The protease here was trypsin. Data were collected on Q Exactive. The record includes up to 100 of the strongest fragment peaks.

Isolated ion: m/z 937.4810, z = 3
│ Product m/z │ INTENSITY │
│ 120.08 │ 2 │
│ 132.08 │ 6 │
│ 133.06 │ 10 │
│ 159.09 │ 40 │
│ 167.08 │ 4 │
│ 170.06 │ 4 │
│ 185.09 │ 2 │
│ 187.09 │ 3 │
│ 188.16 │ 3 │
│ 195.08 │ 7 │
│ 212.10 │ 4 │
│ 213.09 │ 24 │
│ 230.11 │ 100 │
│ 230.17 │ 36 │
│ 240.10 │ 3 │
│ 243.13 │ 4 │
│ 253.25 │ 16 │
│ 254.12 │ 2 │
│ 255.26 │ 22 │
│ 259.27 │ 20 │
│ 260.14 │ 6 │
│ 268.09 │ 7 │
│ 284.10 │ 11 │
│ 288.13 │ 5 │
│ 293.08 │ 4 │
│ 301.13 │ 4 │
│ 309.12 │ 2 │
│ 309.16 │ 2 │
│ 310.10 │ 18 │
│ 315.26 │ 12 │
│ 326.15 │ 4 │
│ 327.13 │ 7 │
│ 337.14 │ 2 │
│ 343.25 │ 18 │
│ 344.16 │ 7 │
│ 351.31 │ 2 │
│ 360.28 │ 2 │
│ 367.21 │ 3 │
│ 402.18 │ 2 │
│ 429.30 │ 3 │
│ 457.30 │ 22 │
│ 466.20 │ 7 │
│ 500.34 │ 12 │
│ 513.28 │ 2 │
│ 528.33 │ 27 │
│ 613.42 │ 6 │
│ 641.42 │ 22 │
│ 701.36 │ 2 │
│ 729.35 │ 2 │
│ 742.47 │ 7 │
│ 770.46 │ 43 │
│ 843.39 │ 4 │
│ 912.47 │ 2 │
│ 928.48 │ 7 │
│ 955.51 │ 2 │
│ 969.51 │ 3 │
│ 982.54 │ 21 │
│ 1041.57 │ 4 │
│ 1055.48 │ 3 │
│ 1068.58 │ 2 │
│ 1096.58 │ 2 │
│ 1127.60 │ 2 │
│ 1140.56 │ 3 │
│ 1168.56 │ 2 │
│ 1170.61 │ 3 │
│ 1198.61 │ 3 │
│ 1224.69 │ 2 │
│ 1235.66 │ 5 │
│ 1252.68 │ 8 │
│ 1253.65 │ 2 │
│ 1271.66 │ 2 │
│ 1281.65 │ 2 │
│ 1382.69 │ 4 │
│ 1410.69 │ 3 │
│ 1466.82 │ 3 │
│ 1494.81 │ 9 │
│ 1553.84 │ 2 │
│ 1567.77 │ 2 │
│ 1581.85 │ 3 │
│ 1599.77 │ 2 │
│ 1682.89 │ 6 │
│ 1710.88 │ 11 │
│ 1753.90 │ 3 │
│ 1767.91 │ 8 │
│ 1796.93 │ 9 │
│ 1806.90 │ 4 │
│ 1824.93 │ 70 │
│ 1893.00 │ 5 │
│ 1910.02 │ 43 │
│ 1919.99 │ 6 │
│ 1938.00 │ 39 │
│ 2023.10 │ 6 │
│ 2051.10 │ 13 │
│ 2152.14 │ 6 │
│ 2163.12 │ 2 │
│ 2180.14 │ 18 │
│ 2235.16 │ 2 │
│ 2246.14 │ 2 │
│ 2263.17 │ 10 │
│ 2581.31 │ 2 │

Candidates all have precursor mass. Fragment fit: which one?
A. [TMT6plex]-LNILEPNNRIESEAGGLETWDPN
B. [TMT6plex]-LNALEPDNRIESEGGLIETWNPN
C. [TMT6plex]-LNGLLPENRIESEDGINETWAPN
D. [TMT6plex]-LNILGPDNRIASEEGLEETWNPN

Pick B, [TMT6plex]-LNALEPDNRIESEGGLIETWNPN. The counts of b and y ions that match are 5 for A, 21 for B, 5 for C and 8 for D.

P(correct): 99%
Assigned peaks: y2 at 230.11 | b15 at 1824.93 | a16 at 1910.02 | b5 at 770.46 | immonium W at 159.09 | b16 at 1938.00 | tag ion at 230.17 | b3 at 528.33 | y2-NH3 at 213.09 | b4 at 641.42 | b2 at 457.30 | b7 at 982.54 | b18 at 2180.14 | b1 at 343.25 | b17 at 2051.10 | a1 at 315.26 | a3 at 500.34 | b13 at 1710.88 | y1 at 133.06 | b19-H2O at 2263.17 | a15 at 1796.93 | b11 at 1494.81 | b9 at 1252.68 | b14 at 1767.91 | y3-NH3 at 327.13 | y3 at 344.16 | a5 at 742.47 | a17 at 2023.10 | a4 at 613.42 | a18 at 2152.14 | b16-H2O at 1919.99 | int(TW-CO) at 260.14 | a13 at 1682.89 | int(TW) at 288.13 | b9-NH3 at 1235.66 | int(LE) at 243.13 | y3-H2O at 326.15 | y2-H2O at 212.10 | int(WN) at 301.13 | b15-H2O at 1806.90 | a2 at 429.30 | a11 at 1466.82 | b16++ at 969.51 | b12 at 1581.85 | y21-H2O++ at 1168.56 | b21 at 2581.31 | b18-NH3 at 2163.12 | int(NRIE) at 513.28 | a9 at 1224.69 | b8 at 1096.58 | a12 at 1553.84 | int(TWN) at 402.18